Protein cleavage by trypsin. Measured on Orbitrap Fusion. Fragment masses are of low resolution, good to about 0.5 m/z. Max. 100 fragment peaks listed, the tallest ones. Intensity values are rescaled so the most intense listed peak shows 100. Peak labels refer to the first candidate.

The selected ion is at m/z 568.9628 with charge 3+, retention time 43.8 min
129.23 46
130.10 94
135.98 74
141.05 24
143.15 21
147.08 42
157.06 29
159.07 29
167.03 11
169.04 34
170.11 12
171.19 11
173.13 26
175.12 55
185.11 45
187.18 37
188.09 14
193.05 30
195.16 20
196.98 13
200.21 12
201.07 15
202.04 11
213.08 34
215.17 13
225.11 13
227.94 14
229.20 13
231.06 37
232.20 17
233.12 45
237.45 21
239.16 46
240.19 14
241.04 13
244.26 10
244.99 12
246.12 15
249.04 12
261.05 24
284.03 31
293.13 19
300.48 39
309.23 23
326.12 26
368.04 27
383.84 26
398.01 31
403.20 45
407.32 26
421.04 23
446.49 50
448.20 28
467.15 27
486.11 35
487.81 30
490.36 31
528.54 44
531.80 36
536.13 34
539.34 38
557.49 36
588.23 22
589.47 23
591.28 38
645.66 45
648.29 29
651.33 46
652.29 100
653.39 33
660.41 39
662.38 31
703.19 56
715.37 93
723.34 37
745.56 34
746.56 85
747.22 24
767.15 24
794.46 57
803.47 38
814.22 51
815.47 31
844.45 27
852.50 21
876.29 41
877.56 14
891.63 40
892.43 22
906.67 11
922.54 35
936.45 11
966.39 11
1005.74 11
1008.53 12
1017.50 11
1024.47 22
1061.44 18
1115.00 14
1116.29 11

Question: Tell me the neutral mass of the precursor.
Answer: 1703.867 Da, where the mass equals 3 times (m/z − 1.00728).

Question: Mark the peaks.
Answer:
m/z 147.08: y1
m/z 539.34: y5
m/z 794.46: y8
m/z 398.01: y8^2+
m/z 891.63: y9
m/z 446.49: y9^2+
m/z 660.41: y13^2+
m/z 239.16: b2
m/z 715.37: b6
m/z 814.22: b7
m/z 368.04: b3-H2O
m/z 467.15: b4-H2O
m/z 652.29: y6 or b12^2+
m/z 723.34: y7 or b14^2+
m/z 892.43: y9 isotope

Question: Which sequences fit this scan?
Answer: HTM[Oxidation]VDDVPAALHAAIK (confidence 0.99)

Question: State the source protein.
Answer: Formiminoglutamate deiminase (hutF, A0QRN5), residues 424 to 439.

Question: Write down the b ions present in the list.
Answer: b2, b6 and b7.